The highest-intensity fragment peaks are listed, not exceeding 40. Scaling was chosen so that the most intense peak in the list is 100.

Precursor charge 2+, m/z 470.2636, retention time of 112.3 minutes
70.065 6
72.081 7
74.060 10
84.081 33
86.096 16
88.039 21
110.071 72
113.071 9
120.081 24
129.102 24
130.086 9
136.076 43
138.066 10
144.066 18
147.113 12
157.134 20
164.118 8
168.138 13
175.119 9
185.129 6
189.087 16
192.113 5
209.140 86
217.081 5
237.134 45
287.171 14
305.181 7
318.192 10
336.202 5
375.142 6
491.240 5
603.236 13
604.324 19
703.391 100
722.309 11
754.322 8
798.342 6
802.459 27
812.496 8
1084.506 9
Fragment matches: {"y1": 175.119, "y4": 491.240, "y5": 604.324, "y6": 703.391, "y7": 802.459, "b2": 237.134, "b3": 336.202, "y3-17": 375.142, "b3-18": 318.192, "a2": 209.140, "immonium V": 72.081, "immonium L/I": 86.096, "immonium H": 110.071}
Ranked matches:
1. HVVLVC[+57.0215]GR (prob. 99%)
PTMs: carbamidomethylation on C6
Mass error: +0.7 ppm
Share of listed intensity explained: 53%
Bond coverage: 5 of 7
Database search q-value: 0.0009
From protein: tRNA (guanine-N(1)-)-methyltransferase (trmD, O25766)
Residues: 103-110
Taxon: Helicobacter pylori

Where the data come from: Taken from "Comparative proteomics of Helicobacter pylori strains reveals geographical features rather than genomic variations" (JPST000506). Cleaved with trypsin.